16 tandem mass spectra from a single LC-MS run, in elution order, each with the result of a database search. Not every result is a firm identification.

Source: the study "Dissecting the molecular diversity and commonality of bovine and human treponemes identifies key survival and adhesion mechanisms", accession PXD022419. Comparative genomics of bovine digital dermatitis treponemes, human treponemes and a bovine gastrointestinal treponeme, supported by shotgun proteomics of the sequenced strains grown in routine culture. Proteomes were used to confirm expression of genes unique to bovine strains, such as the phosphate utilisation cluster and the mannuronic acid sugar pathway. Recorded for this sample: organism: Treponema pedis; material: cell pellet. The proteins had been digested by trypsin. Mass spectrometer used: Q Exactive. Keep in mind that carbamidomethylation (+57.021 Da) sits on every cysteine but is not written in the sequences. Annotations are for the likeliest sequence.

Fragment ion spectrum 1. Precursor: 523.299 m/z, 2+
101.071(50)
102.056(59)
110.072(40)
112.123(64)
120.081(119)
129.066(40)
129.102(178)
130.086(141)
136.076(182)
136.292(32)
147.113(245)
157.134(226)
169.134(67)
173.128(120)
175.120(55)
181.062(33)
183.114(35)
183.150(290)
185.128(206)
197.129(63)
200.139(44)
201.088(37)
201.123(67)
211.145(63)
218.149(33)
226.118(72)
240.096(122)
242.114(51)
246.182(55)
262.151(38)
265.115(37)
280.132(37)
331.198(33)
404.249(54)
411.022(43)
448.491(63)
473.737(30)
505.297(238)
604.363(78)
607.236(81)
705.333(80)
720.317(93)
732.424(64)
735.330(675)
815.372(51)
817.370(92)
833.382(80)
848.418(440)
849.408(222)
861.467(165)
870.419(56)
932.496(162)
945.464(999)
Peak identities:
m/z 147.113: y1
m/z 246.182: y2
m/z 404.249: y4
m/z 505.297: y5
m/z 604.363: y6
m/z 732.424: y7
m/z 861.467: y8
m/z 932.496: y9
m/z 185.128: b2
m/z 129.102: y1-H2O
m/z 130.086: y1-NH3
m/z 157.134: a2
m/z 101.071: Imm-Q
m/z 102.056: Imm-E
Top hit: IAEQVTSAVK
Probability correct: 0.99
Also possible: n/a
Protein match: Cation efflux (TPE_0014, S5ZJ22)

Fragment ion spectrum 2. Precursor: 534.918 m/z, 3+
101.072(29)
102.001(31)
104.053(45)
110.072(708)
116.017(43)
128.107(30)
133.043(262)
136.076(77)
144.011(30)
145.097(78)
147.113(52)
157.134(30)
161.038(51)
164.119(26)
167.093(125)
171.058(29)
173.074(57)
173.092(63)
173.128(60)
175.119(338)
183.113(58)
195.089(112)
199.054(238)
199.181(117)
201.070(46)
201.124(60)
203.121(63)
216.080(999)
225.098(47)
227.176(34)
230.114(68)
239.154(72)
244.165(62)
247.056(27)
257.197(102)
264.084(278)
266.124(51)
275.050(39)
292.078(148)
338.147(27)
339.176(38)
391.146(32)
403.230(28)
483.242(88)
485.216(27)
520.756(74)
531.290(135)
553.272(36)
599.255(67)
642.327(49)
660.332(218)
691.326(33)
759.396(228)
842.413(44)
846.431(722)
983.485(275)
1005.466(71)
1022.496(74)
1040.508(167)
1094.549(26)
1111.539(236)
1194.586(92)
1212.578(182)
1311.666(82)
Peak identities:
m/z 175.119: y1
m/z 403.230: y3
m/z 531.290: y4
m/z 660.332: y5
m/z 759.396: y6
m/z 846.431: y7
m/z 983.485: y8
m/z 1040.508: y9
m/z 520.756: y9 2+
m/z 1111.539: y10
m/z 1212.578: y11
m/z 1311.666: y12
m/z 292.078: b2
m/z 391.146: b3
m/z 642.327: y5-H2O
m/z 483.242: y8-H2O 2+
m/z 1022.496: y9-H2O
m/z 1194.586: y11-H2O
m/z 133.043: a1
m/z 264.084: a2
m/z 145.097: int(TA-CO)
m/z 167.093: int(GH-CO)
m/z 173.092: int(TA)
m/z 173.128: int(VT-CO)
m/z 183.113: int(VT-H2O)
m/z 195.089: int(GH)
m/z 201.124: int(VT)
m/z 225.098: int(HS)
m/z 230.114: int(TAG)
m/z 266.124: int(AGH)
m/z 101.072: Imm-Q
m/z 104.053: Imm-M
m/z 110.072: Imm-H
Top hit: CMVTAGHSVEQLDR
Probability correct: 0.99
Also possible: n/a
Protein match: 8-amino-7-ketopelargonate synthase (TPE_1885, S6A8S9)

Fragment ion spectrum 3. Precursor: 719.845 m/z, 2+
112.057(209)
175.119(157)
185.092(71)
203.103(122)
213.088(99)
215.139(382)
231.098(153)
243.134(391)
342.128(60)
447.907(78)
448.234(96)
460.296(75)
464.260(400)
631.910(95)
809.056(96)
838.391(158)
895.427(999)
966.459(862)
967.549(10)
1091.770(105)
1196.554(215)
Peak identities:
m/z 175.119: y1
m/z 464.260: y4
m/z 895.427: y9
m/z 966.459: y10
m/z 1196.554: y12
m/z 243.134: b2
m/z 215.139: a2
m/z 203.103: int(ET-CO)
m/z 213.088: int(ET-H2O)
m/z 231.098: int(ET)
Top hit: IETEAGSTADFAAR
Probability correct: 0.90
Also possible: n/a
Protein match: Putative FMN-dependent family dehydrogenase (TPE_1207, S5ZM83)

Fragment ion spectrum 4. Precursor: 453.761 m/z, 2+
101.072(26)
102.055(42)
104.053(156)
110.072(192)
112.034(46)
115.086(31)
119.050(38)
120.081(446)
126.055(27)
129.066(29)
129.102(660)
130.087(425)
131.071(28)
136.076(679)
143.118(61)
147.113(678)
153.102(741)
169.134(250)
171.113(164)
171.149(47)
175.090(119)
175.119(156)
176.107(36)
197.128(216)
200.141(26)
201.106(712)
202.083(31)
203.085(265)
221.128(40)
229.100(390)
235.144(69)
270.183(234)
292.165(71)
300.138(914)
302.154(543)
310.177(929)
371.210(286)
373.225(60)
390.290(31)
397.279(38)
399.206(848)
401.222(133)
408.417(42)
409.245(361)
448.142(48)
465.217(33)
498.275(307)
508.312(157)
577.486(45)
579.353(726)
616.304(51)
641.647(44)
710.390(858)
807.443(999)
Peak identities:
m/z 147.113: y1
m/z 310.177: y2
m/z 409.245: y3
m/z 508.312: y4
m/z 579.353: y5
m/z 710.390: y6
m/z 807.443: y7
m/z 197.128: b2
m/z 399.206: b4
m/z 498.275: b5
m/z 129.102: y1-H2O
m/z 130.087: y1-NH3
m/z 292.165: y2-H2O
m/z 169.134: a2
m/z 371.210: a4
m/z 143.118: int(AV-CO)
m/z 171.113: int(AV)
m/z 175.090: int(MA-CO)
m/z 201.106: int(PM-CO)
m/z 203.085: int(MA)
m/z 229.100: int(PM)
m/z 270.183: int(AVV)
m/z 300.138: int(PMA)
m/z 302.154: int(MAV)
m/z 401.222: int(MAVV)
m/z 104.053: Imm-M
m/z 136.076: Imm-Y
Top hit: VPMAVVYK
Probability correct: 0.99
Also possible: n/a
Protein match: Protease 2 (ptrB, S5ZKZ4)

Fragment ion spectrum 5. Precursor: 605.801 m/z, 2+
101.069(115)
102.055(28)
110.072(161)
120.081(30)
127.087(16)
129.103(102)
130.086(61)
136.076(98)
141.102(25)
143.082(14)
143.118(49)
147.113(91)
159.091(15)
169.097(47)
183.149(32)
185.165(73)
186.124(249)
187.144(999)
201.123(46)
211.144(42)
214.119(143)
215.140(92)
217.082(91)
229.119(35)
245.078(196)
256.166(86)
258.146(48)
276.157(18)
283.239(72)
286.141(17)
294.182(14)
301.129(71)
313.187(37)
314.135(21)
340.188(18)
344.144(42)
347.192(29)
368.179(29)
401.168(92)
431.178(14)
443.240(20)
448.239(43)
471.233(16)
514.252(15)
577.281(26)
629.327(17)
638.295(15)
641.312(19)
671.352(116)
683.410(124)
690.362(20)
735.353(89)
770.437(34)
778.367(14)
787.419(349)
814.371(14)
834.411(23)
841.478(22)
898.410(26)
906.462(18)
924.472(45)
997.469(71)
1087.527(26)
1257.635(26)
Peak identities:
m/z 147.113: y1
m/z 638.295: y5
m/z 735.353: y6
m/z 368.179: y6 2+
m/z 898.410: y7
m/z 997.469: y8
m/z 214.119: b2
m/z 313.187: b3
m/z 129.103: y1-H2O
m/z 130.086: y1-NH3
m/z 201.123: y2-NH3
m/z 671.352: y6-CH4SO
m/z 834.411: y7-CH4SO
m/z 186.124: a2
m/z 431.178: int(PWM[+15.9949])
m/z 136.076: Imm-Y
m/z 159.091: Imm-W
Top hit: NVVYPWM[+15.9949]SAK
Probability correct: 0.99
Also possible: n/a
Protein match: ABC transporter ATP-binding protein (TPE_0536, S5ZKD2)
Another precursor seems to contribute: TIDEVGIYHPIETAEK (3+), giving b2 215.140, y2 276.157, y3 347.192, y4 448.239, y5 577.281, y7 787.419

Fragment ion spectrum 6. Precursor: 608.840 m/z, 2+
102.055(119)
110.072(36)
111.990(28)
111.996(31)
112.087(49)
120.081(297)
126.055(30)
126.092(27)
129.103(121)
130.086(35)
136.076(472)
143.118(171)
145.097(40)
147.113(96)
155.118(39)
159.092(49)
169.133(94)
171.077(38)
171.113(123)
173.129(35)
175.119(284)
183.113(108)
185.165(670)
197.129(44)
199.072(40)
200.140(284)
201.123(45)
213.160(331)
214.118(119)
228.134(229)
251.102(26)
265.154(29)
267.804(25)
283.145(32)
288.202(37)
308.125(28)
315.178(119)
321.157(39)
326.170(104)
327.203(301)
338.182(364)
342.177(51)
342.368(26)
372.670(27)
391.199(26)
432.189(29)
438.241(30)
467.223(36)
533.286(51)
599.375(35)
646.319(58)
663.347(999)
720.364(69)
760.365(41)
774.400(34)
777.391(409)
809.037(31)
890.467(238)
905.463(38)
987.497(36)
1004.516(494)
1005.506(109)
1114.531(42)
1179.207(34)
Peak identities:
m/z 175.119: y1
m/z 338.182: y2
m/z 467.223: y3
m/z 663.347: y5
m/z 777.391: y6
m/z 890.467: y7
m/z 1004.516: y8
m/z 213.160: b2
m/z 327.203: b3
m/z 321.157: y2-NH3
m/z 646.319: y5-NH3
m/z 760.365: y6-NH3
m/z 987.497: y8-NH3
m/z 185.165: a2
m/z 169.133: int(PV-CO)
m/z 197.129: int(PV)
m/z 200.140: int(NL-CO)
m/z 214.118: int(VN)
m/z 228.134: int(NL)
m/z 326.170: int(PVE)
m/z 342.177: int(NLN)
m/z 102.055: Imm-E
m/z 112.087: Imm-R-NH3
m/z 136.076: Imm-Y
Top hit: LVNLNPVEYR
Probability correct: 0.99
Also possible: n/a
Protein match: 4Fe4S-binding SPASM domain-containing protein (TPE_2227, S6A4R7)

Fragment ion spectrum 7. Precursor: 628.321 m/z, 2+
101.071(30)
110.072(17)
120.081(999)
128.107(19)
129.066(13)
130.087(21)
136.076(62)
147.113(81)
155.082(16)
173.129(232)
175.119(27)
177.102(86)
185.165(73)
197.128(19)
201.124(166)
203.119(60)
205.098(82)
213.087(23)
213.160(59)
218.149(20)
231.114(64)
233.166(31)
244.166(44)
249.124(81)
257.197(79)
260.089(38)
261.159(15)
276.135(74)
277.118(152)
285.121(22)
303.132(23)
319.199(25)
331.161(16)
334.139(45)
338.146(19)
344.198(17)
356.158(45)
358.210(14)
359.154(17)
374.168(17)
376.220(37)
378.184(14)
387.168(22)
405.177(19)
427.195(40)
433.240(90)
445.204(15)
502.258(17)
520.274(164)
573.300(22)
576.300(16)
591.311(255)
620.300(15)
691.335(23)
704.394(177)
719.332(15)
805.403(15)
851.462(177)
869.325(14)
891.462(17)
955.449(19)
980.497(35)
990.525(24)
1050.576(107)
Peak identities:
m/z 147.113: y1
m/z 218.149: y2
m/z 319.199: y3
m/z 376.220: y4
m/z 433.240: y5
m/z 520.274: y6
m/z 591.311: y7
m/z 704.394: y8
m/z 851.462: y9
m/z 980.497: y10
m/z 129.066: b2
m/z 276.135: b3
m/z 405.177: b4
m/z 130.087: y1-NH3
m/z 201.124: y2-NH3
m/z 358.210: y4-H2O
m/z 502.258: y6-H2O
m/z 573.300: y7-H2O
m/z 387.168: b4-H2O
m/z 101.071: a2
m/z 177.102: int(GF-CO)
m/z 205.098: int(GF)
m/z 233.166: int(FL-CO)
m/z 249.124: int(FE-CO)
m/z 261.159: int(FL)
m/z 277.118: int(FE)
m/z 303.132: int(SGGT)
m/z 334.139: int(GFE)
m/z 120.081: Imm-F
Top hit: AGFEFLASGGTAK
Probability correct: 0.99
Also possible: n/a
Protein match: Bifunctional purine biosynthesis protein PurH (purH, S5ZNV0)

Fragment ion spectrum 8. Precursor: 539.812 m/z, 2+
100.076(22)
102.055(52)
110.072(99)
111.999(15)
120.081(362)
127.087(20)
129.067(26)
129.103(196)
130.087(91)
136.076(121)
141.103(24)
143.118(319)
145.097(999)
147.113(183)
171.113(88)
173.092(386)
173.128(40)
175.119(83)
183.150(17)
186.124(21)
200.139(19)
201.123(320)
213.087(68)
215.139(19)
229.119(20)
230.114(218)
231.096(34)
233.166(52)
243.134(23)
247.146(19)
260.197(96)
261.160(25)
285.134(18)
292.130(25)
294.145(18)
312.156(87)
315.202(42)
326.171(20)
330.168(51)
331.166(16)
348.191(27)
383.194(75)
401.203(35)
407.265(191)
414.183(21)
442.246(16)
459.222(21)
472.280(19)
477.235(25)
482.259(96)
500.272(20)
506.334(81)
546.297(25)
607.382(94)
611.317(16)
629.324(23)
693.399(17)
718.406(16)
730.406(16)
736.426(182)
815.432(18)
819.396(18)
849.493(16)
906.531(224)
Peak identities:
m/z 147.113: y1
m/z 260.197: y2
m/z 407.265: y3
m/z 506.334: y4
m/z 607.382: y5
m/z 736.426: y6
m/z 906.531: y8
m/z 173.092: b2
m/z 230.114: b3
m/z 129.103: y1-H2O
m/z 130.087: y1-NH3
m/z 145.097: a2
m/z 129.067: int(AG)
m/z 143.118: int(GI-CO)
m/z 171.113: int(GI)
m/z 173.128: int(TV-CO)
m/z 201.123: int(TV)
m/z 213.087: int(ET-H2O)
m/z 215.139: int(IE-CO)
m/z 231.096: int(ET)
m/z 233.166: int(FL-CO)
m/z 243.134: int(IE)
m/z 247.146: int(VF)
m/z 261.160: int(FL)
m/z 312.156: int(ETV-H2O)
m/z 330.168: int(ETV)
m/z 348.191: int(TVF)
m/z 401.203: int(GIET)
m/z 477.235: int(ETVF)
m/z 102.055: Imm-E
m/z 120.081: Imm-F
Top hit: TAGIETVFLK
Probability correct: 0.99
Also possible: n/a
Protein match: Iron compound ABC transporter periplasmic iron compound-binding protein (TPE_1650, S5ZNI2)

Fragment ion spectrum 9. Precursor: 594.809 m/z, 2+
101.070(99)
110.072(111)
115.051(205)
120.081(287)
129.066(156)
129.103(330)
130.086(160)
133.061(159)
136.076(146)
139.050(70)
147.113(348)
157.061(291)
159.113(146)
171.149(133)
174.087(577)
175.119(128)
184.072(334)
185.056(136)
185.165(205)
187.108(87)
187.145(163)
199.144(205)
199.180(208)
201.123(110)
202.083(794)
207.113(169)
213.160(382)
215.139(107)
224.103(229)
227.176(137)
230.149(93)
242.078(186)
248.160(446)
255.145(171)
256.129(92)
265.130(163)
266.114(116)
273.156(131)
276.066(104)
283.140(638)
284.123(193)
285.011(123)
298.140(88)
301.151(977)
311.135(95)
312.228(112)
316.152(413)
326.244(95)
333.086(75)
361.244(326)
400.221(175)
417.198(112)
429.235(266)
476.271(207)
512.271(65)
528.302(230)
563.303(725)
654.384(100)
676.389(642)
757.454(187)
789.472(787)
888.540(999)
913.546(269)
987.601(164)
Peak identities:
m/z 175.119: y1
m/z 757.454: y6
m/z 913.546: y8
m/z 276.066: b2
m/z 333.086: b3
m/z 400.221: y3-NH3
m/z 101.070: Imm-Q
Top hit: DCGVQVLLER
Probability correct: 0.90
Also possible: n/a
Protein match: Heat shock protein 34 (TPE_0785, S6A362)
Another precursor seems to contribute: NSVVLISDLTK (2+), giving y1 147.113, b2 202.083, y2 248.160, b3 301.151, y3 361.244, y4 476.271, y5 563.303, y6 676.389, y7 789.472, y8 888.540, y9 987.601

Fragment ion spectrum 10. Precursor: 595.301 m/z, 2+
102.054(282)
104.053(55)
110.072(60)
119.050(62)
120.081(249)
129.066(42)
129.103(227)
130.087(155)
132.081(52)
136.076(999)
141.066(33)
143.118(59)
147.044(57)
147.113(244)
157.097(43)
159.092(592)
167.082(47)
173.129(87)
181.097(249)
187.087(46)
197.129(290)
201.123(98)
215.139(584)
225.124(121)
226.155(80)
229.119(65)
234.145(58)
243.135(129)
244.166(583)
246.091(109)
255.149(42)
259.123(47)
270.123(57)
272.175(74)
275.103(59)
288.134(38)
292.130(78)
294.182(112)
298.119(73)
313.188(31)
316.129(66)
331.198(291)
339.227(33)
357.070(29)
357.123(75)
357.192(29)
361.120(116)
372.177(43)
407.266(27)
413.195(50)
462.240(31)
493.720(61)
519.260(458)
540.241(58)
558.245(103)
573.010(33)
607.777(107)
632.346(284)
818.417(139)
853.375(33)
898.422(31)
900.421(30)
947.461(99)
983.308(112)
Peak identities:
m/z 147.113: y1
m/z 244.166: y2
m/z 331.198: y3
m/z 462.240: y4
m/z 519.260: y5
m/z 632.346: y6
m/z 818.417: y7
m/z 947.461: y8
m/z 243.135: b2
m/z 372.177: b3
m/z 129.103: y1-H2O
m/z 130.087: y1-NH3
m/z 226.155: y2-H2O
m/z 313.188: y3-H2O
m/z 225.124: b2-H2O
m/z 540.241: b4-H2O
m/z 102.054: a1
m/z 215.139: a2
m/z 288.134: int(EW-CO)
m/z 298.119: int(EW-H2O)
m/z 316.129: int(EW)
m/z 357.192: int(WIG)
m/z 104.053: Imm-M
m/z 159.092: Imm-W
Top hit: ELEWIGMSPK
Probability correct: 0.99
Also possible: n/a
Protein match: Energy-dependent translational throttle protein EttA (ettA, S5ZVB3)

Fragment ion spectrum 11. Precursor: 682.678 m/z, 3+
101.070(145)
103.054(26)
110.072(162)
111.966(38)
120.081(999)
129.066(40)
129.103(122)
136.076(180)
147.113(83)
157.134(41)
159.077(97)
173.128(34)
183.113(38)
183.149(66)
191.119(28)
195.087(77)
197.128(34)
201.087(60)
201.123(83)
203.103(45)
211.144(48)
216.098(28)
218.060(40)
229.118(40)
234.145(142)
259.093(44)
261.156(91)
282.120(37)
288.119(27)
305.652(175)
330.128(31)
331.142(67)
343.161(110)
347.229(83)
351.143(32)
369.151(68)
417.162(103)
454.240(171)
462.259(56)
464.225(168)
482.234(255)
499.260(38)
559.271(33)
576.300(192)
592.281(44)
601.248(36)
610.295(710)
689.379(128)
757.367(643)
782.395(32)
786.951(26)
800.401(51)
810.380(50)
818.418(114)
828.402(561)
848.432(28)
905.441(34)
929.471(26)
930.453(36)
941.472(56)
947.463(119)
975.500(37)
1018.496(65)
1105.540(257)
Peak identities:
m/z 147.113: y1
m/z 234.145: y2
m/z 347.229: y3
m/z 462.259: y4
m/z 576.300: y5
m/z 689.379: y6
m/z 818.418: y7
m/z 947.463: y8
m/z 1018.496: y9
m/z 1105.540: y10
m/z 195.087: b2
m/z 282.120: b3
m/z 369.151: b4
m/z 482.234: b5
m/z 610.295: b6
m/z 305.652: b6 2+
m/z 757.367: b7
m/z 828.402: b8
m/z 941.472: b9
m/z 129.103: y1-H2O
m/z 559.271: y5-NH3
m/z 800.401: y7-H2O
m/z 929.471: y8-H2O
m/z 930.453: y8-NH3
m/z 351.143: b4-H2O
m/z 464.225: b5-H2O
m/z 592.281: b6-H2O
m/z 810.380: b8-H2O
m/z 454.240: a5
m/z 159.077: int(SA)
m/z 173.128: int(SI-CO)
m/z 183.113: int(SI-H2O)
m/z 201.087: int(AE)
m/z 201.123: int(SI)
m/z 229.118: int(DL)
m/z 259.093: int(EE)
m/z 288.119: int(SAE)
m/z 330.128: int(AEE)
m/z 343.161: int(IND)
m/z 417.162: int(SAEE)
m/z 101.070: Imm-Q
m/z 110.072: Imm-H
m/z 120.081: Imm-F
Top hit: HGSSIQFAISAEEINDLSK
Probability correct: 0.99
Also possible: n/a
Protein match: Uncharacterized protein (TPE_0042, S5ZR86)

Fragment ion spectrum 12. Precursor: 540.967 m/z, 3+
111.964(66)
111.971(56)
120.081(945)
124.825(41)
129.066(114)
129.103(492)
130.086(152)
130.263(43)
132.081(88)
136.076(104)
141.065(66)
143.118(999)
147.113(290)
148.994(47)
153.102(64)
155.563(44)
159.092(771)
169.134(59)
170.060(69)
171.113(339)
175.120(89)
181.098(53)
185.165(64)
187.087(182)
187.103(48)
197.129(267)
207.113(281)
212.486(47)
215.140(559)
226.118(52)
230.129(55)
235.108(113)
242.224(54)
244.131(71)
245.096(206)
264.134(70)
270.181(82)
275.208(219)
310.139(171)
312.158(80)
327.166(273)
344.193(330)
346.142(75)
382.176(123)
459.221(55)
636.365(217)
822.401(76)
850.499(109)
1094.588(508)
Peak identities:
m/z 147.113: y1
m/z 275.208: y2
m/z 636.365: y5
m/z 850.499: y7
m/z 1094.588: y9
m/z 171.113: b2
m/z 270.181: b3
m/z 129.103: y1-H2O
m/z 130.086: y1-NH3
m/z 153.102: b2-H2O
m/z 143.118: a2
m/z 197.129: int(TI-H2O)
m/z 215.140: int(TI)
m/z 245.096: int(PM[+15.9949])
m/z 346.142: int(PM[+15.9949]T)
m/z 120.081: Imm-F
m/z 159.092: Imm-W
Top hit: GLVAWPM[+15.9949]TIFVDKK
Probability correct: 0.99
Also possible: n/a
Protein match: Thioredoxin domain-containing protein (TPE_2389, S6A1R6)

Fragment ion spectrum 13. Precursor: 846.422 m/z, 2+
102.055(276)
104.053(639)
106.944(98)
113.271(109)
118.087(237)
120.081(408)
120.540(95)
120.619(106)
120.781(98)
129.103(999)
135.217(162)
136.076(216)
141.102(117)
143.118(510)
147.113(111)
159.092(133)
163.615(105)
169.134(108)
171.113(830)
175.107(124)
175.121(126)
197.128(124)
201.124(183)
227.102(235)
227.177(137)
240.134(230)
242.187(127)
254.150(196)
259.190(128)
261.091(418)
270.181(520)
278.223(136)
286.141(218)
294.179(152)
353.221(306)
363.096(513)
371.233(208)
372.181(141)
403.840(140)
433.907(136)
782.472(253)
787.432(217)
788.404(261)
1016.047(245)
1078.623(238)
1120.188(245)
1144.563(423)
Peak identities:
m/z 118.087: y1
m/z 175.107: y2
m/z 242.187: b2
m/z 371.233: b3
m/z 782.472: b7
m/z 1144.563: b10
m/z 286.141: y3-H2O
m/z 353.221: b3-H2O
m/z 363.096: int(CSD)
m/z 102.055: Imm-E
m/z 104.053: Imm-M
Top hit: IKELQAVCSDLMEGV
Probability correct: 0.90
Also possible: n/a
Protein match: Cyclic nucleotide-binding protein (TPE_2294, S6A1K9)

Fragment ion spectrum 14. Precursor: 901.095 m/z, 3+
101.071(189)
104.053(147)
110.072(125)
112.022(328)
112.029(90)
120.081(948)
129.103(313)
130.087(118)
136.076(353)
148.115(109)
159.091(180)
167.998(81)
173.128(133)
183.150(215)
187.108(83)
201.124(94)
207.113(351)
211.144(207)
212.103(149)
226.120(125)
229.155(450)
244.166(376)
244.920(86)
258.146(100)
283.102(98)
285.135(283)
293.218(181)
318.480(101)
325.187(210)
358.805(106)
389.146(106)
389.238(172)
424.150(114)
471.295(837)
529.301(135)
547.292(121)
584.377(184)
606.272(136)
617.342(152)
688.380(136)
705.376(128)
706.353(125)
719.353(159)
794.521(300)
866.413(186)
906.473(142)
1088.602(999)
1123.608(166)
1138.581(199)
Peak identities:
m/z 389.238: y3
m/z 706.353: y6
m/z 906.473: y8
m/z 285.135: b2
m/z 606.272: b5
m/z 719.353: b6
m/z 866.413: b7
m/z 129.103: y1-H2O
m/z 130.087: y1-NH3
m/z 258.146: y2-H2O
m/z 101.071: Imm-Q
m/z 104.053: Imm-M
m/z 110.072: Imm-H
m/z 120.081: Imm-F
m/z 136.076: Imm-Y
Top hit: FHAYSIFLENANMQETVADMLEK
Probability correct: 0.90
Also possible: n/a
Protein match: ABC transporter permease (TPE_1912, S6A4E9)

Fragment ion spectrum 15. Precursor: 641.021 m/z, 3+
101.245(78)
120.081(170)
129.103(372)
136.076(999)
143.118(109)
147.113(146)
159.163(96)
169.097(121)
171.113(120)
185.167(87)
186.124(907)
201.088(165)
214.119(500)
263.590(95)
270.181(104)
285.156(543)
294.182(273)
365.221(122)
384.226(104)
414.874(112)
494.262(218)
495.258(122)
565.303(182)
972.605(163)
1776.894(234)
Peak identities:
m/z 147.113: y1
m/z 294.182: y2
m/z 365.221: y3
m/z 494.262: y4
m/z 565.303: y5
m/z 214.119: b2
m/z 285.156: b3
m/z 384.226: b4
m/z 129.103: y1-H2O
m/z 186.124: a2
m/z 143.118: int(VA-CO)
m/z 171.113: int(VA)
m/z 201.088: int(AE)
m/z 270.181: int(VAV)
m/z 120.081: Imm-F
m/z 136.076: Imm-Y
Top hit: NVAVIGAGYIGVELAEAFK
Probability correct: 0.90
Also possible: n/a
Protein match: NADH oxidase (TPE_0842, S5ZYX1)

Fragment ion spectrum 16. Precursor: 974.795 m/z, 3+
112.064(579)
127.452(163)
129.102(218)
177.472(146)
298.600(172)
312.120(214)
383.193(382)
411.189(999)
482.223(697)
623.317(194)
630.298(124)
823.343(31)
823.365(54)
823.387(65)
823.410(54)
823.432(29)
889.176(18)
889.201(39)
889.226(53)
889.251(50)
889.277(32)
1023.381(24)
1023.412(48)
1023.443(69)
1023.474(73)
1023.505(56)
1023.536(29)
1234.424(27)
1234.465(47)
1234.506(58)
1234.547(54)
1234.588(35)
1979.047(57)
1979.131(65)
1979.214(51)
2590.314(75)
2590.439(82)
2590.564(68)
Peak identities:
m/z 623.317: y5
m/z 823.387: y7
m/z 1023.474: y9
m/z 312.120: b3
m/z 411.189: b4
m/z 482.223: b5
m/z 129.102: y1-H2O
m/z 383.193: a4
Top hit: [-17.0265]-QEAVAFAESIKEDAQDIAAEAEYNQAK
Probability correct: 0.60
Also possible: something unlisted [0.40]